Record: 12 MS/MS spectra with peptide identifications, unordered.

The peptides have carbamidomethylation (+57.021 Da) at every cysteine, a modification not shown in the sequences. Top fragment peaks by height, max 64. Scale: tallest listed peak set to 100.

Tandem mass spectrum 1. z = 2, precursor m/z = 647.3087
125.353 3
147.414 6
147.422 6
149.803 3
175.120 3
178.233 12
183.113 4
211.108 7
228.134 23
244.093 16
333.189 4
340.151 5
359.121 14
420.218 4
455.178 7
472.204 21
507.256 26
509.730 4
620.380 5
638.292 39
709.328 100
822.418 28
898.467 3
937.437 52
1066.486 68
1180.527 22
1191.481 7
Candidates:
* INEDIAMSSSAR (0.99)
Bonds covered: 10 of 11; Order not fixed by the main ion series: S10-A11
Explained peaks:
| m/z | ion |
|---|---|
| 175.120 | y1 |
| 211.108 | b2-NH3 |
| 228.134 | b2 |
| 244.093 | NE internal |
| 333.189 | y3 |
| 340.151 | b3-NH3 |
| 359.121 | NED internal |
| 420.218 | y4 |
| 455.178 | b4-NH3 |
| 472.204 | b4 |
| 507.256 | y5 |
| 638.292 | y6 |
| 709.328 | y7 |
| 822.418 | y8 |
| 937.437 | y9 |
| 1066.486 | y10 |
| 1180.527 | y11 |

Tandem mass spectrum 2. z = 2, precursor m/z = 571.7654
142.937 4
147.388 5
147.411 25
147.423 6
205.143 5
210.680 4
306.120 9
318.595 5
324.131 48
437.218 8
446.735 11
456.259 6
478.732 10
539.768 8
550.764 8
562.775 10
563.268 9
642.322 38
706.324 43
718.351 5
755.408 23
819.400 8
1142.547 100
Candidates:
* DAHLGEPTM[+15.9949]R (0.90)
Bonds covered: 3 of 9; Order not fixed by the main ion series: D1-A2, G5-R10
Explained peaks:
| m/z | ion |
|---|---|
| 306.120 | b3-H2O |
| 324.131 | b3 |
| 437.218 | b4 |
| 446.735 | y8-CH4SO^2 |
| 456.259 | y4-CH4SO |
| 478.732 | y8^2 |
| 539.768 | precursor-CH4SO^2 |
| 642.322 | y6-CH4SO |
| 706.324 | y6 |
| 755.408 | y7-CH4SO |
| 819.400 | y7 |

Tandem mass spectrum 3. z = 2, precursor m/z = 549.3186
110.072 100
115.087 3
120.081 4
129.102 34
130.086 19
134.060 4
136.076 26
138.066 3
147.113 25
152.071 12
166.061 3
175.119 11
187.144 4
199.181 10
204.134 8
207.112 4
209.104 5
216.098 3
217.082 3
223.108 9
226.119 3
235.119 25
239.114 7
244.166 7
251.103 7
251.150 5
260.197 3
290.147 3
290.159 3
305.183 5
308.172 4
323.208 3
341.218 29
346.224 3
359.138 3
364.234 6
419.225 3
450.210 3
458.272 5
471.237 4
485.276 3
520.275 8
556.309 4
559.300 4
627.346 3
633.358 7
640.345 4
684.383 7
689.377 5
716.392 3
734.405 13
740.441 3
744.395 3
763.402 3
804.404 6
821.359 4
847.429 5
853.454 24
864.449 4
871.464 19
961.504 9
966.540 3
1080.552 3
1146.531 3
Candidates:
* LLHTLTNTGK (0.99)
Bonds covered: 8 of 9; Order not fixed by the main ion series: none
Explained peaks:
| m/z | ion |
|---|---|
| 110.072 | imm(H) |
| 129.102 | y1-H2O |
| 130.086 | y1-NH3 |
| 147.113 | y1 |
| 199.181 | a2 |
| 204.134 | y2 |
| 216.098 | TN internal |
| 239.114 | HT internal |
| 251.150 | LH internal |
| 305.183 | y3 |
| 346.224 | b3-H2O |
| 364.234 | b3 |
| 419.225 | y4 |
| 520.275 | y5 |
| 633.358 | y6 |
| 716.392 | y7-H2O |
| 734.405 | y7 |
| 853.454 | y8-H2O |
| 871.464 | y8 |
| 966.540 | y9-H2O |

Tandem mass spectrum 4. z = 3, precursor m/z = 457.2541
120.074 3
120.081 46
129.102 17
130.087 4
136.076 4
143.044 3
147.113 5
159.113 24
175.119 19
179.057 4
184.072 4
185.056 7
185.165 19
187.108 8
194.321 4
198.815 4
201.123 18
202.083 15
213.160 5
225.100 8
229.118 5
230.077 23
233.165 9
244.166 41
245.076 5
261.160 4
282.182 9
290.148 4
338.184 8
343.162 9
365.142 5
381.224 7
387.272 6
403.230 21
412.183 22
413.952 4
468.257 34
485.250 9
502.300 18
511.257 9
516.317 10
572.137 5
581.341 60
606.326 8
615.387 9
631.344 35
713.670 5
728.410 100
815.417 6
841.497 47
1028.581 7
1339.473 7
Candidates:
* NDLSVLFLSHPK (0.99)
Bonds covered: 9 of 11; Order not fixed by the main ion series: N1-D2, S4-V5
Explained peaks:
| m/z | ion |
|---|---|
| 120.081 | imm(F) |
| 129.102 | y1-H2O |
| 130.087 | y1-NH3 |
| 147.113 | y1 |
| 159.113 | SV-CO internal |
| 185.165 | VL-CO internal |
| 187.108 | SV internal |
| 201.123 | LS internal |
| 202.083 | a2 |
| 213.160 | VL internal |
| 225.100 | SH internal |
| 229.118 | DL internal |
| 230.077 | b2 |
| 233.165 | LF-CO internal |
| 244.166 | y2 |
| 261.160 | LF internal |
| 338.184 | LSH internal |
| 343.162 | b3 |
| 381.224 | y3 |
| 412.183 | b4-H2O |
| 468.257 | y4 |
| 485.250 | FLSH internal |
| 511.257 | b5-H2O |
| 581.341 | y5 |
| 728.410 | y6 |
| 841.497 | y7 |

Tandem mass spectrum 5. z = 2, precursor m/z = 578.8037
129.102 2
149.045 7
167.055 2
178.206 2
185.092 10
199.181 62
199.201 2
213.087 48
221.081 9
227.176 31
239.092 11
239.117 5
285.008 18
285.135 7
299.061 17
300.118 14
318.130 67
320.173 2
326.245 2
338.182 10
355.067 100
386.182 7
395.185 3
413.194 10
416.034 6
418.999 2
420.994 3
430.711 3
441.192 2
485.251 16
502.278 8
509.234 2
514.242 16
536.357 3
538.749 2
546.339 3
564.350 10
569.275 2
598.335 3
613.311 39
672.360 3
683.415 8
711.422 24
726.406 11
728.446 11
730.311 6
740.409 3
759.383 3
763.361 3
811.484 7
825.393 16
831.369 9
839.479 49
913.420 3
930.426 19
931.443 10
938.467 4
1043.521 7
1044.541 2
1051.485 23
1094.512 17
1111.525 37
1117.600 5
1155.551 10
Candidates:
* LLVTHFQPDS (0.99)
Bonds covered: 8 of 9; Order not fixed by the main ion series: D9-S10
Explained peaks:
| m/z | ion |
|---|---|
| 199.181 | a2 |
| 221.081 | y2 |
| 227.176 | b2 |
| 300.118 | y3-H2O |
| 318.130 | y3 |
| 320.173 | VTH-H2O internal |
| 326.245 | b3 |
| 338.182 | VTH internal |
| 386.182 | THF internal |
| 413.194 | HFQ internal |
| 485.251 | VTHF internal |
| 514.242 | THFQ internal |
| 536.357 | a5 |
| 546.339 | b5-H2O |
| 564.350 | b5 |
| 711.422 | b6 |
| 730.311 | y6 |
| 811.484 | a7 |
| 831.369 | y7 |
| 839.479 | b7 |
| 913.420 | y8-NH3 |
| 930.426 | y8 |
| 1043.521 | y9 |

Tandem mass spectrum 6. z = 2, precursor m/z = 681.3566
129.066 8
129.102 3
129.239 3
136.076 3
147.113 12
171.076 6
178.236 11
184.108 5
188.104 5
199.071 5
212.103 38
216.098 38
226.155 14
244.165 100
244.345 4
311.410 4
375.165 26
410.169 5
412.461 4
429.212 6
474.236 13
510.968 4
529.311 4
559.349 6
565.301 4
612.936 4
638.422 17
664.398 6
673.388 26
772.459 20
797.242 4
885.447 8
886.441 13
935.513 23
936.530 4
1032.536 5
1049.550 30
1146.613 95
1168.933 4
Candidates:
* TNPNYVNTTIPK (0.99)
Bonds covered: 8 of 11; Order not fixed by the main ion series: T1-N2, T8-I10
Explained peaks:
| m/z | ion |
|---|---|
| 129.102 | y1-H2O |
| 136.076 | imm(Y) |
| 147.113 | y1 |
| 184.108 | NP-CO internal |
| 188.104 | a2 |
| 199.071 | b2-NH3 |
| 212.103 | NP internal |
| 216.098 | b2 |
| 226.155 | y2-H2O |
| 244.165 | y2 |
| 375.165 | PNY internal |
| 410.169 | b4-NH3 |
| 474.236 | PNYV internal |
| 559.349 | y5 |
| 565.301 | y10-NH3^2 |
| 673.388 | y6 |
| 772.459 | y7 |
| 935.513 | y8 |
| 1032.536 | y9-NH3 |
| 1049.550 | y9 |
| 1146.613 | y10 |

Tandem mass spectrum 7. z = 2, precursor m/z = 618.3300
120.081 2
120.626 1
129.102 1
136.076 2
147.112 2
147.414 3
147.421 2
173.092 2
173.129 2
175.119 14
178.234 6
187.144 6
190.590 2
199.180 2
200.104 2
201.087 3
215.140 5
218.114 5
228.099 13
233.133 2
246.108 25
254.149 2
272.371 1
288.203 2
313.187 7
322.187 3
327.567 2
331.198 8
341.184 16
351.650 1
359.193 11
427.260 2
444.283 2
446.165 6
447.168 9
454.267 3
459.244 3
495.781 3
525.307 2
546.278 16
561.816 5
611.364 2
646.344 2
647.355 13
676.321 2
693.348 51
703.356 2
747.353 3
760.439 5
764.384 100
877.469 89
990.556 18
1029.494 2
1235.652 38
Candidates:
* SGTLLAFSHFR (0.99)
Bonds covered: 8 of 10; Order not fixed by the main ion series: S1-T3
Explained peaks:
| m/z | ion |
|---|---|
| 120.081 | imm(F) |
| 175.119 | y1 |
| 187.144 | TL-CO internal |
| 215.140 | TL internal |
| 218.114 | a3 |
| 228.099 | b3-H2O |
| 246.108 | b3 |
| 322.187 | y2 |
| 331.198 | a4 |
| 341.184 | b4-H2O |
| 359.193 | b4 |
| 454.267 | b5-H2O |
| 459.244 | y3 |
| 495.781 | y8^2 |
| 525.307 | b6-H2O |
| 546.278 | y4 |
| 676.321 | y5-NH3 |
| 693.348 | y5 |
| 747.353 | y6-NH3 |
| 764.384 | y6 |
| 877.469 | y7 |
| 990.556 | y8 |
| 1235.652 | precursor |

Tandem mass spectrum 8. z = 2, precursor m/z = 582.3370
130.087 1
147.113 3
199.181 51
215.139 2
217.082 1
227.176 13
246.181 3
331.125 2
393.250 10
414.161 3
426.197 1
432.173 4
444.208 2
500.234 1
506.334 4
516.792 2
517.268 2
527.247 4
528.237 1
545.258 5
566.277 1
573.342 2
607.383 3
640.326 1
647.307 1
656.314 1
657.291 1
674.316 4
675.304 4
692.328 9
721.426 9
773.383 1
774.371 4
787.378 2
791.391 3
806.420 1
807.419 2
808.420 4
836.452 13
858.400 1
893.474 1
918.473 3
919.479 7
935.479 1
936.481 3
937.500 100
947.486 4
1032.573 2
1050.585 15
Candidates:
* IITDNTLFVK (0.99)
Bonds covered: 9 of 9; Order not fixed by the main ion series: none
Explained peaks:
| m/z | ion |
|---|---|
| 130.087 | y1-NH3 |
| 147.113 | y1 |
| 199.181 | a2 |
| 215.139 | IT internal |
| 217.082 | TD internal |
| 227.176 | b2 |
| 246.181 | y2 |
| 331.125 | TDN internal |
| 393.250 | y3 |
| 432.173 | TDNT internal |
| 444.208 | ITDN internal |
| 506.334 | y4 |
| 516.792 | y9-H2O^2 |
| 607.383 | y5 |
| 640.326 | b6-H2O |
| 721.426 | y6 |
| 836.452 | y7 |
| 937.500 | y8 |
| 1032.573 | y9-H2O |
| 1050.585 | y9 |

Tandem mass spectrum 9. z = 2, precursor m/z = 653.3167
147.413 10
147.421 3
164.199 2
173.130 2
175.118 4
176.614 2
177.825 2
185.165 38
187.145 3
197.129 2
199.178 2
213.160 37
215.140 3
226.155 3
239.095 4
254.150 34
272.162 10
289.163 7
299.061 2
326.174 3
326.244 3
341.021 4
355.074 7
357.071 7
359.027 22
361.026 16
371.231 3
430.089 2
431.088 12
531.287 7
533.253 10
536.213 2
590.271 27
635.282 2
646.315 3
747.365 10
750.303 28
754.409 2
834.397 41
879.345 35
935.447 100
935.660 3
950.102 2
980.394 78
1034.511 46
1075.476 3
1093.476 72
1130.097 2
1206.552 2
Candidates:
* VLLTECGPTCR (0.99)
Bonds covered: 8 of 10; Order not fixed by the main ion series: P8-C10
Explained peaks:
| m/z | ion |
|---|---|
| 175.118 | y1 |
| 185.165 | a2 |
| 187.145 | LT-CO internal |
| 197.129 | LT-H2O internal |
| 213.160 | b2 |
| 215.140 | LT internal |
| 326.244 | b3 |
| 533.253 | y4 |
| 590.271 | y5 |
| 750.303 | y6 |
| 879.345 | y7 |
| 980.394 | y8 |
| 1075.476 | y9-H2O |
| 1093.476 | y9 |
| 1206.552 | y10 |

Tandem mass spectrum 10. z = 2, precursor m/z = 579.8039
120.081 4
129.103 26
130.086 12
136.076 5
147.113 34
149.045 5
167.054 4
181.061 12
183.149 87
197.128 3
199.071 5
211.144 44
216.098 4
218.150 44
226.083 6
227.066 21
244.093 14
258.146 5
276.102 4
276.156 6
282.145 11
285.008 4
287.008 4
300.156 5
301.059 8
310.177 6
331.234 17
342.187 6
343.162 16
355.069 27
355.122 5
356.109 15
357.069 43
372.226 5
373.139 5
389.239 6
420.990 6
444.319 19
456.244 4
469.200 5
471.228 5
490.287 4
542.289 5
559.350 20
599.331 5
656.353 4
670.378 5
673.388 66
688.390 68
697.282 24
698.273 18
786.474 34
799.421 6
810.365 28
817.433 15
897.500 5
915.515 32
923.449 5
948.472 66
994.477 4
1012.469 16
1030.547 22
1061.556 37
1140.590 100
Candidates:
* QDELNDLLAK (0.99)
Bonds covered: 9 of 9; Order not fixed by the main ion series: none
Explained peaks:
| m/z | ion |
|---|---|
| 129.103 | y1-H2O |
| 130.086 | y1-NH3 |
| 147.113 | y1 |
| 216.098 | a2 |
| 218.150 | y2 |
| 226.083 | b2-H2O |
| 227.066 | b2-NH3 |
| 244.093 | b2 |
| 331.234 | y3 |
| 343.162 | LND internal |
| 355.122 | b3-H2O |
| 356.109 | b3-NH3 |
| 373.139 | b3 |
| 444.319 | y4 |
| 456.244 | LNDL internal |
| 559.350 | y5 |
| 673.388 | y6 |
| 697.282 | b6-H2O |
| 786.474 | y7 |
| 810.365 | b7-H2O |
| 897.500 | y8-H2O |
| 915.515 | y8 |
| 923.449 | b8-H2O |
| 994.477 | b9-H2O |
| 1030.547 | y9 |

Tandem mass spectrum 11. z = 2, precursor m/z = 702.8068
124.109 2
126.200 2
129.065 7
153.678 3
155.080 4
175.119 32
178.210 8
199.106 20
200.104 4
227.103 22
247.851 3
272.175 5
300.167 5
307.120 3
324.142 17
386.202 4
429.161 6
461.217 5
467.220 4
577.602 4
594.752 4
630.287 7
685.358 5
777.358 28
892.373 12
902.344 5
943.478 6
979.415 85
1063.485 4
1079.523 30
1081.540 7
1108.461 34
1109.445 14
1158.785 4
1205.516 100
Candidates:
* GAAPESDFYYER (0.99)
Bonds covered: 9 of 11; Order not fixed by the main ion series: G1-A2, Y10-E11
Explained peaks:
| m/z | ion |
|---|---|
| 129.065 | b2 |
| 175.119 | y1 |
| 199.106 | PE-CO internal |
| 200.104 | b3 |
| 227.103 | PE internal |
| 429.161 | PESD internal |
| 467.220 | y3 |
| 594.752 | y9-NH3^2 |
| 630.287 | y4 |
| 777.358 | y5 |
| 892.373 | y6 |
| 979.415 | y7 |
| 1108.461 | y8 |
| 1205.516 | y9 |

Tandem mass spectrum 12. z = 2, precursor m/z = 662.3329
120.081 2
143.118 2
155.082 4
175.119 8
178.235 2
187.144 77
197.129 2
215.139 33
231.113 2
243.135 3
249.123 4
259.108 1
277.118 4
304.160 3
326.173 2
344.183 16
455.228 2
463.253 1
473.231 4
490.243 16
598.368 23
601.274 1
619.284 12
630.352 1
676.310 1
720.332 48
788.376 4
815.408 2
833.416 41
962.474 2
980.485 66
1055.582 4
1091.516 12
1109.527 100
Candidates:
* TLEFLTEWER (0.99)
Bonds covered: 8 of 9; Order not fixed by the main ion series: T1-L2
Explained peaks:
| m/z | ion |
|---|---|
| 120.081 | imm(F) |
| 175.119 | y1 |
| 187.144 | a2 |
| 197.129 | b2-H2O |
| 215.139 | b2 |
| 243.135 | LE internal |
| 249.123 | EF-CO internal |
| 259.108 | EF-H2O internal |
| 277.118 | EF internal |
| 304.160 | y2 |
| 326.173 | b3-H2O |
| 344.183 | b3 |
| 490.243 | y3 |
| 601.274 | y4-H2O |
| 619.284 | y4 |
| 720.332 | y5 |
| 815.408 | y6-H2O |
| 833.416 | y6 |
| 962.474 | y7-H2O |
| 980.485 | y7 |
| 1091.516 | y8-H2O |
| 1109.527 | y8 |

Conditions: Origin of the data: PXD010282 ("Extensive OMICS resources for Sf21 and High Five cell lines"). Organisms in this study: Spodoptera frugiperda and Trichoplusia ni. The peptides come from proteins digested with trypsin. The peak lists were processed by MaxQuant, which moves fragments of known charge to their 1+ m/z.